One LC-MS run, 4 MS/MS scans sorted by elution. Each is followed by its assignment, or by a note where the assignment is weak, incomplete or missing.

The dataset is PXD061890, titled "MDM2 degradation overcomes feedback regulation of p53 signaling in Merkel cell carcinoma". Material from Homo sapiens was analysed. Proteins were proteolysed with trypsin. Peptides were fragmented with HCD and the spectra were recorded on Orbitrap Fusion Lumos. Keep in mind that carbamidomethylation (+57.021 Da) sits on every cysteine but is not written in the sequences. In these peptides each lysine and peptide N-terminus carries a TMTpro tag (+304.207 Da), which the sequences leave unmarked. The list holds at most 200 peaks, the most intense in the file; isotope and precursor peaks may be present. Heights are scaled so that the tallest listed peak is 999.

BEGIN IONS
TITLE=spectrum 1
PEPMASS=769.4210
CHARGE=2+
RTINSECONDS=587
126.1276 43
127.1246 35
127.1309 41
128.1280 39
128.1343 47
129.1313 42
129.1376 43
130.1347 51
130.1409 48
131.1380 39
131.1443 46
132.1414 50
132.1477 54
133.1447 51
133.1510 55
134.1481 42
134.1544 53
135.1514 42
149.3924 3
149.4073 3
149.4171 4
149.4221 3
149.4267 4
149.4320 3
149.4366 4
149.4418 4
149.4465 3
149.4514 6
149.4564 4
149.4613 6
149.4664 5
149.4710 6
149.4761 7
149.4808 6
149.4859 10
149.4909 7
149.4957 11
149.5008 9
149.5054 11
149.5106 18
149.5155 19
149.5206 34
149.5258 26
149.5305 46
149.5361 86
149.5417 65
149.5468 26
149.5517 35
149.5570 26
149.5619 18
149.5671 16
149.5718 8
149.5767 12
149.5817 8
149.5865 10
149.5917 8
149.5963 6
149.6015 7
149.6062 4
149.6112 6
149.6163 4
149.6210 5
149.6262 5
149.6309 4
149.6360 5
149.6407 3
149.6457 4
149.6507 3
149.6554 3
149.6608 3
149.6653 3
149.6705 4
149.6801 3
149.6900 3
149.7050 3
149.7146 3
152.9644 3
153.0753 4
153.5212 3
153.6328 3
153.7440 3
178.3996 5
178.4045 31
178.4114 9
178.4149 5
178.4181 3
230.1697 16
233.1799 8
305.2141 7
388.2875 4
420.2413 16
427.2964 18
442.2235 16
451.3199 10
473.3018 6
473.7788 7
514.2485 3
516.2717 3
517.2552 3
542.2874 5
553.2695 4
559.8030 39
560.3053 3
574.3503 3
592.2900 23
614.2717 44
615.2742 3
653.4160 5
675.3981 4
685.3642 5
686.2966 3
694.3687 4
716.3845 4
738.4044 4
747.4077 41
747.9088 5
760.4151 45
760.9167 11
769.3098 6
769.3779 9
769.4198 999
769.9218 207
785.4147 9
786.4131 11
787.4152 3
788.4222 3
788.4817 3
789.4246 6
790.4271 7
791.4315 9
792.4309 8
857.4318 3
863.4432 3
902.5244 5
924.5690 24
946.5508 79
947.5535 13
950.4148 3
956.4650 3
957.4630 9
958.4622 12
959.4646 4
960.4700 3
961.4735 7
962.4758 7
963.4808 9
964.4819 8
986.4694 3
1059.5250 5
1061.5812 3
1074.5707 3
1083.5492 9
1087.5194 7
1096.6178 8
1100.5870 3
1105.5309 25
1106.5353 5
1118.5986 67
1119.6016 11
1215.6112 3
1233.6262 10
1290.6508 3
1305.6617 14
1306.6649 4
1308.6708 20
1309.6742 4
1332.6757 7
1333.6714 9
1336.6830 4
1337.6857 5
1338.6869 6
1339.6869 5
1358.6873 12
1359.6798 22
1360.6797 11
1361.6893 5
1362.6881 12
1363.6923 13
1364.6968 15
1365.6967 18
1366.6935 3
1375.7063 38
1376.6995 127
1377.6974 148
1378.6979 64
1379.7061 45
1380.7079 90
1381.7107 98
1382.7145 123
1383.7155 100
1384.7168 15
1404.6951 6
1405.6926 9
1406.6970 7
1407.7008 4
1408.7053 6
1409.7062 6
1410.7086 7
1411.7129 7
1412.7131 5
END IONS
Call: unassigned

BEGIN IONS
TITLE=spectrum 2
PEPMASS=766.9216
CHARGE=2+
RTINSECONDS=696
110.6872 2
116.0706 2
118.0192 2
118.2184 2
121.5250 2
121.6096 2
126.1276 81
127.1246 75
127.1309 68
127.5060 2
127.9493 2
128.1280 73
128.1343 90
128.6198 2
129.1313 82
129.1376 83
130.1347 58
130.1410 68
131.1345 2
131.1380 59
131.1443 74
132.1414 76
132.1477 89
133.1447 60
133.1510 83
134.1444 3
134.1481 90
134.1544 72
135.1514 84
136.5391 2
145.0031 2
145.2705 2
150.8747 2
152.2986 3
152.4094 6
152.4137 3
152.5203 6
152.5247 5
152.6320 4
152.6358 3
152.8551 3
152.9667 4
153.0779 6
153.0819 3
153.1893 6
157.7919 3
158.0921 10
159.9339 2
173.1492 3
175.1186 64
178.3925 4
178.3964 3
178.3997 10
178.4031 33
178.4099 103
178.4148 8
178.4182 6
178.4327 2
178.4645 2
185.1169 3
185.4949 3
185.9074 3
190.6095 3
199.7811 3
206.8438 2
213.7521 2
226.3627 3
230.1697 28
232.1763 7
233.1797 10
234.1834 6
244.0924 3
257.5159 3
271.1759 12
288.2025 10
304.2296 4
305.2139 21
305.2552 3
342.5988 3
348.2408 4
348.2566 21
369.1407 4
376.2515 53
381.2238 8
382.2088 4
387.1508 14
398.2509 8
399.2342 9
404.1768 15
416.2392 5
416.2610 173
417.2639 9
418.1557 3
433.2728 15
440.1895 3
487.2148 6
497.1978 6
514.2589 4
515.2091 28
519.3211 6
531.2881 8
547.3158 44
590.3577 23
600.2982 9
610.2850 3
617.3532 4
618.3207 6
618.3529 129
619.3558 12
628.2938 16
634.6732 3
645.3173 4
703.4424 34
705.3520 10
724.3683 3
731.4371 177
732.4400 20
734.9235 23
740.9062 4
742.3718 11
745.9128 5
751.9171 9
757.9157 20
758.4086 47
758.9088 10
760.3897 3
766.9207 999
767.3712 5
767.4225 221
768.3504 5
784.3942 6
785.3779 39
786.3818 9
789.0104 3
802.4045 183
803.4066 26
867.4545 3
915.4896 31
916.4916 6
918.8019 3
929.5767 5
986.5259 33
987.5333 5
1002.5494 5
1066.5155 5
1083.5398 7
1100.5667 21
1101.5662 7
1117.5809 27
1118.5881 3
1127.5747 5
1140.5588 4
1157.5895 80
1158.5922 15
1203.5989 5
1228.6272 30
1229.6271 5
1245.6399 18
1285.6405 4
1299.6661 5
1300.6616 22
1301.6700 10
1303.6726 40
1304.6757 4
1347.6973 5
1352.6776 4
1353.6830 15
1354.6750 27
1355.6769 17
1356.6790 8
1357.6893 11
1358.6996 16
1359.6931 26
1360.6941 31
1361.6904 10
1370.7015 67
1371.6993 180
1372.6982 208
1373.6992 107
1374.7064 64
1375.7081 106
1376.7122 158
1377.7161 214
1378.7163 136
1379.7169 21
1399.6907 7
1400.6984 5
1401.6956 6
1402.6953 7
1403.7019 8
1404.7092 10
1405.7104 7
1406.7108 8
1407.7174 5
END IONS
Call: AGNAIPSSDQIR (prob. 99%)
Interpreted peaks: {"766.9207": "p++", "767.4225": "p++ 13C", "802.4045": "y7", "731.4371": "b5", "416.2610": "y3", "618.3529": "b4", "128.1343": "reporter", "134.1481": "reporter", "132.1477": "reporter", "135.1514": "reporter", "133.1510": "reporter", "129.1376": "reporter", "129.1313": "reporter", "126.1276": "reporter", "1157.5895": "y11", "132.1414": "reporter", "127.1246": "reporter", "131.1443": "reporter", "128.1280": "reporter", "134.1544": "reporter", "127.1309": "reporter", "130.1410": "reporter", "175.1186": "y1", "133.1447": "reporter", "131.1380": "reporter", "130.1347": "reporter", "376.2515": "b1", "758.4086": "p-NH3++", "547.3158": "b3", "785.3779": "y7-NH3", "703.4424": "a5", "986.5259": "y9", "915.4896": "y8", "515.2091": "int PSSDQ", "1117.5809": "b9", "803.4066": "y7 13C", "590.3577": "a4", "305.2139": "cleaved tag", "348.2566": "a1", "1100.5667": "y10", "757.9157": "p-H2O++", "732.4400": "b5 13C", "1245.6399": "b10", "628.2938": "int PSSDQI", "1158.5922": "y11 13C", "433.2728": "b2", "387.1508": "int PSSD", "271.1759": "y2-NH3", "619.3558": "b4 13C", "158.0921": "y1-NH3", "288.2025": "y2", "705.3520": "y6", "758.9088": "p-NH3++ 13C", "786.3818": "y7-NH3 13C", "399.2342": "y3-NH3", "417.2639": "y3 13C", "398.2509": "y3-H2O", "531.2881": "y4", "1083.5398": "y10-NH3", "1101.5662": "y10 13C", "916.4916": "y8 13C", "519.3211": "a3", "784.3942": "y7-H2O", "618.3207": "y5", "1002.5494": "b8", "987.5333": "y9 13C", "514.2589": "y4-NH3", "1140.5588": "y11-NH3", "1118.5881": "b9 13C", "244.0924": "int DQ", "418.1557": "int SSDQ", "134.1444": "reporter", "131.1345": "reporter"}

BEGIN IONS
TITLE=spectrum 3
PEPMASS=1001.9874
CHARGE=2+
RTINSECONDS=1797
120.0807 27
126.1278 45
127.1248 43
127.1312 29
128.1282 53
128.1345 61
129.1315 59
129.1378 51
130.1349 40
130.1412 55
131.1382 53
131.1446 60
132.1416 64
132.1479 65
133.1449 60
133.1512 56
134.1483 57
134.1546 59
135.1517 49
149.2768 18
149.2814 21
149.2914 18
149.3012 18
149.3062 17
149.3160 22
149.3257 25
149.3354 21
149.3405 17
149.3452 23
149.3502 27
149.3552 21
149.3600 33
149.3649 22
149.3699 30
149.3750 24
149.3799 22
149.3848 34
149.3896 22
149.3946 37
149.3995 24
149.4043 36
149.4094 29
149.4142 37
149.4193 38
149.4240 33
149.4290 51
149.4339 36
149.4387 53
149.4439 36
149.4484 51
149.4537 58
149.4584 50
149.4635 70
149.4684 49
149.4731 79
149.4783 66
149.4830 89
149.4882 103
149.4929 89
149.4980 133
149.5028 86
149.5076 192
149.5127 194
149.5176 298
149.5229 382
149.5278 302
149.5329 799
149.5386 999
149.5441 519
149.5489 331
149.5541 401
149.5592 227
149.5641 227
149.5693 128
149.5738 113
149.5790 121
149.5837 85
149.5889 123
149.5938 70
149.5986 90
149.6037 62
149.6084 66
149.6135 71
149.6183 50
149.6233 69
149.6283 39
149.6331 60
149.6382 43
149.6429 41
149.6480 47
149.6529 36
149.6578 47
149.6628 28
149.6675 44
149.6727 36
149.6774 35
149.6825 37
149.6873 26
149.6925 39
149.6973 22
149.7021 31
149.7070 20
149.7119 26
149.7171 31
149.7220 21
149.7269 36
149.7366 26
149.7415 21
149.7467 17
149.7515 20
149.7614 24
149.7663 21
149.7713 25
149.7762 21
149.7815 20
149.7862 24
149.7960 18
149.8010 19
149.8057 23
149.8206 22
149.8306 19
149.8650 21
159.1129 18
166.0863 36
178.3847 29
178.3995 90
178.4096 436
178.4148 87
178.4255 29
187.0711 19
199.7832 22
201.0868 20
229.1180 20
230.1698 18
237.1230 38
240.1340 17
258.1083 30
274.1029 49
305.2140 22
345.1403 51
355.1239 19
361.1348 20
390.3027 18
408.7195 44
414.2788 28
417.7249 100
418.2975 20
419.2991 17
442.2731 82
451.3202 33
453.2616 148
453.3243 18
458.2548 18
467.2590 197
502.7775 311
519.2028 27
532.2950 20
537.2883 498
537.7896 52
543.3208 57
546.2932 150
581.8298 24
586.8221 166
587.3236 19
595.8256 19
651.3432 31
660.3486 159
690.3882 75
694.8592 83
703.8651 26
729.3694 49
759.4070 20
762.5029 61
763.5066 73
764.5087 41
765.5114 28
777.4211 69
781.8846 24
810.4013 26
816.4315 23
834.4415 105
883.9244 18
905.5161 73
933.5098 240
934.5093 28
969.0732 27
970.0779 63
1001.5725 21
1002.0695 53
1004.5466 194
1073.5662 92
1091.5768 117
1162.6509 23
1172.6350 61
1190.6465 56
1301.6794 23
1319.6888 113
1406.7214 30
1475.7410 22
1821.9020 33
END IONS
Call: HTFSGVASVESSSGEAF (prob. 99%)
Interpreted peaks: {"537.2883": "b8-H2O++", "933.5098": "b6", "1004.5466": "b7", "586.8221": "b9-H2O++", "660.3486": "b10++", "546.2932": "b8++", "1091.5768": "b8", "1319.6888": "b10", "834.4415": "b5", "1073.5662": "b8-H2O", "694.8592": "b11-H2O++", "442.2731": "b1", "690.3882": "b3", "905.5161": "a6", "777.4211": "b4", "132.1479": "reporter", "132.1416": "reporter", "128.1345": "reporter", "1172.6350": "b9-H2O", "133.1449": "reporter", "131.1446": "reporter", "134.1546": "reporter", "129.1315": "reporter", "543.3208": "b2", "134.1483": "reporter", "133.1512": "reporter", "1190.6465": "b9", "130.1412": "reporter", "128.1282": "reporter", "131.1382": "reporter", "537.7896": "b8-H2O++ 13C", "129.1378": "reporter", "345.1403": "int SGEA", "135.1517": "reporter", "274.1029": "int SGE", "126.1278": "reporter", "127.1248": "reporter", "130.1349": "reporter", "237.1230": "y2", "166.0863": "y1", "651.3432": "b10-H2O++", "1406.7214": "b11", "258.1083": "int GEA", "127.1312": "reporter", "414.2788": "a1", "934.5093": "b6 13C", "120.0807": "Imm-F", "703.8651": "b11++", "810.4013": "b14-H2O++", "781.8846": "b13-H2O++", "1162.6509": "a9", "816.4315": "b5-H2O", "1301.6794": "b10-H2O", "1475.7410": "b12-H2O", "305.2140": "cleaved tag", "361.1348": "int SSGE", "759.4070": "b4-H2O", "595.8256": "b9++", "587.3236": "b9-H2O++ 13C", "883.9244": "b15++"}

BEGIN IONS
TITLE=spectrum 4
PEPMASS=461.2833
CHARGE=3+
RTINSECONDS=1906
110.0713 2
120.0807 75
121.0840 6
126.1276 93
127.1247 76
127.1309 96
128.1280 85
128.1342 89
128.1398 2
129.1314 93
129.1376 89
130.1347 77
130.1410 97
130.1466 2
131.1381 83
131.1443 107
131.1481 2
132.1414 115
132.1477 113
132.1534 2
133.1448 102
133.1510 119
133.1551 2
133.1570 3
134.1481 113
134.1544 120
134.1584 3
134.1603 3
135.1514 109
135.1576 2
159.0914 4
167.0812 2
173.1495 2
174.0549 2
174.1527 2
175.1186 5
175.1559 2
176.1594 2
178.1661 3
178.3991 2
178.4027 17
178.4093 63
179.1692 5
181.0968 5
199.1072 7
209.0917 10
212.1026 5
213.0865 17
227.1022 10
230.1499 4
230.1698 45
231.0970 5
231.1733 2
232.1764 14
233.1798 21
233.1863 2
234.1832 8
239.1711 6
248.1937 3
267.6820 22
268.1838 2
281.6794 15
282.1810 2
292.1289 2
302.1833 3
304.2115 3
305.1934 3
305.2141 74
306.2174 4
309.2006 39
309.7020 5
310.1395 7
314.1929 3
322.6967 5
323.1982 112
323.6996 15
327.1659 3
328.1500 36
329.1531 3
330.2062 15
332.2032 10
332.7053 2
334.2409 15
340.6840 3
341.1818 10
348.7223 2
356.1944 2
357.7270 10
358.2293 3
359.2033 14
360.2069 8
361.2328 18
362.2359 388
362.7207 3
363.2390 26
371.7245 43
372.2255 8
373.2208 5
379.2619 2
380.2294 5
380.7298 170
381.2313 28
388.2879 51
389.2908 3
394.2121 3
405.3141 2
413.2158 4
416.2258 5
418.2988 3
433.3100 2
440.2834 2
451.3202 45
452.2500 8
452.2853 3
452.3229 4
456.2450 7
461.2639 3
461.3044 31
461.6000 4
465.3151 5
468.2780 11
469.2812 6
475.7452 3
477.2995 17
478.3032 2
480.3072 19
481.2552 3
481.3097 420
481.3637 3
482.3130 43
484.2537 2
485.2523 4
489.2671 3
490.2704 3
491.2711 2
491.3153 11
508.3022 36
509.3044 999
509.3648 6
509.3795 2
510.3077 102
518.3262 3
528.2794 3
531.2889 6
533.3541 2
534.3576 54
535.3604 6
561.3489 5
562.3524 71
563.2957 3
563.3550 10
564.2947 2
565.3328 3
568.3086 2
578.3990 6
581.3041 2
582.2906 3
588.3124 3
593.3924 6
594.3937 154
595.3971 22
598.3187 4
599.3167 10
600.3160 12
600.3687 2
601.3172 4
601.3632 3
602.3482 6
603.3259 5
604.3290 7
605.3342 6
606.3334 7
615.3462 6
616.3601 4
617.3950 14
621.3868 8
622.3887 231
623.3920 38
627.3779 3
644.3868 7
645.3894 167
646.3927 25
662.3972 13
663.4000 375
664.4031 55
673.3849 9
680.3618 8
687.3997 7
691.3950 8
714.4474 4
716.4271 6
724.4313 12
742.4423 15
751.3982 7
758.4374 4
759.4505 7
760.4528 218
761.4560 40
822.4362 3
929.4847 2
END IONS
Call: GFLPET[-18.0106]K (prob. 90%)
Interpreted peaks: {"509.3044": "b2", "481.3097": "a2", "362.2359": "b1", "663.4000": "y3", "622.3887": "b3", "760.4528": "y4", "380.7298": "y4++", "645.3894": "y3-H2O", "594.3937": "a3", "134.1544": "reporter", "133.1510": "reporter", "132.1414": "reporter", "134.1481": "reporter", "132.1477": "reporter", "323.1982": "y3-H2O++", "135.1514": "reporter", "131.1443": "reporter", "133.1448": "reporter", "510.3077": "b2 13C", "130.1410": "reporter", "127.1309": "reporter", "129.1314": "reporter", "126.1276": "reporter", "129.1376": "reporter", "128.1342": "reporter", "128.1280": "reporter", "131.1381": "reporter", "130.1347": "reporter", "127.1247": "reporter", "120.0807": "Imm-F", "305.2141": "cleaved tag", "664.4031": "y3 13C", "534.3576": "y2", "451.3202": "y1", "482.3130": "a2 13C", "371.7245": "y4-H2O++", "761.4560": "y4 13C", "623.3920": "b3 13C", "381.2313": "y4++ 13C", "363.2390": "b1 13C", "646.3927": "y3-H2O 13C", "267.6820": "y2++", "595.3971": "a3 13C", "213.0865": "int ET[-18.0106]", "323.6996": "y3-H2O++ 13C", "742.4423": "y4-H2O", "334.2409": "a1", "227.1022": "int PE", "209.0917": "int PE-H2O", "332.2032": "y3++", "372.2255": "y4-H2O++ 13C", "310.1395": "int PET[-18.0106]", "199.1072": "int PE-CO", "535.3604": "y2 13C", "121.0840": "Imm-F 13C", "452.3229": "y1 13C", "306.2174": "cleaved tag 13C", "133.1570": "reporter", "134.1584": "reporter", "134.1603": "reporter", "133.1551": "reporter", "131.1481": "reporter", "135.1576": "reporter", "130.1466": "reporter", "132.1534": "reporter", "268.1838": "y2++ 13C", "292.1289": "int PET[-18.0106]-H2O", "433.3100": "y1-H2O", "332.7053": "y3++ 13C", "128.1398": "reporter"}